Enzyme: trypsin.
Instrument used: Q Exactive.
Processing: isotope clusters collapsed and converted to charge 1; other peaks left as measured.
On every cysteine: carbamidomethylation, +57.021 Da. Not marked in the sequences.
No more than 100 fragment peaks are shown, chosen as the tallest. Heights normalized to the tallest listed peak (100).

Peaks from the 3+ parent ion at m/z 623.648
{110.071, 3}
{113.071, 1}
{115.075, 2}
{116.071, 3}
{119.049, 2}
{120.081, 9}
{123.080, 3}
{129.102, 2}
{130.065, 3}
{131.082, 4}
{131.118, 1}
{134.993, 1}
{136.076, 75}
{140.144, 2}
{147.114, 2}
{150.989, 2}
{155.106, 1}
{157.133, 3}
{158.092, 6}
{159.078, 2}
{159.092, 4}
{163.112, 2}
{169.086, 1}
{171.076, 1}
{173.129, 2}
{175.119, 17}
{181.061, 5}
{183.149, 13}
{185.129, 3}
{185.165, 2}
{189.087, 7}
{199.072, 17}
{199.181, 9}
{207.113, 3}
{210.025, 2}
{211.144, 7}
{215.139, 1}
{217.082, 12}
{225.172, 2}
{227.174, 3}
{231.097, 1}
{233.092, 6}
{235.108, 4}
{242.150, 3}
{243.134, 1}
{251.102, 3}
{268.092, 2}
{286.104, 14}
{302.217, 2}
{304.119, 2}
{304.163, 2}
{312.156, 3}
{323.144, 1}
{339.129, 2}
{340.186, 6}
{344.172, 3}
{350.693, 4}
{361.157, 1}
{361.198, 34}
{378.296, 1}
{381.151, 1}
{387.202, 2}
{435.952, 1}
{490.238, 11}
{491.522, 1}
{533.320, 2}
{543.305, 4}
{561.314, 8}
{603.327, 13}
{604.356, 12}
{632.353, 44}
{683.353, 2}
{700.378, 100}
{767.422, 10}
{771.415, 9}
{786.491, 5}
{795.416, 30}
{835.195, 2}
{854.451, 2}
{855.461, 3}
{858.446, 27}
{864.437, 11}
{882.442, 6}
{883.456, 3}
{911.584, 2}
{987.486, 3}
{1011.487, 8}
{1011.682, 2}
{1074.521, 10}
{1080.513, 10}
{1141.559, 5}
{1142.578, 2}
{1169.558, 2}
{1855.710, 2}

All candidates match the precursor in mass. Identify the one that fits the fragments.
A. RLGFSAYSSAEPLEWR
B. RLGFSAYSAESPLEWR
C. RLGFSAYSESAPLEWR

Final answer: C, RLGFSAYSESAPLEWR.

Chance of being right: 99%
Matched peaks: [(175.12, "y1"), (361.20, "y2"), (490.24, "y3"), (603.33, "y4"), (700.38, "y5"), (350.69, "y5(2+)"), (771.42, "y6"), (858.45, "y7"), (987.49, "y8"), (1074.52, "y9"), (561.31, "b5"), (632.35, "b6"), (795.42, "b7"), (882.44, "b8"), (1011.49, "b9"), (1169.56, "b11"), (158.09, "y1-NH3"), (344.17, "y2-NH3"), (683.35, "y5-NH3"), (155.11, "b3-H2O(2+)"), (543.31, "b5-H2O"), (864.44, "b8-H2O"), (1080.51, "b10-H2O"), (533.32, "a5"), (604.36, "a6"), (767.42, "a7"), (854.45, "a8"), (1141.56, "a11"), (131.08, "internal-SA-CO"), (159.08, "internal-SA"), (183.15, "internal-PL-CO"), (189.09, "internal-SE-CO"), (199.07, "internal-SE-H2O"), (207.11, "internal-FS-CO"), (211.14, "internal-PL"), (215.14, "internal-LE-CO"), (217.08, "internal-SE"), (233.09, "internal-YS-H2O"), (235.11, "internal-FS"), (243.13, "internal-LE"), (251.10, "internal-YS"), (340.19, "internal-PLE"), (120.08, "imm F"), (136.08, "imm Y"), (159.09, "imm W")]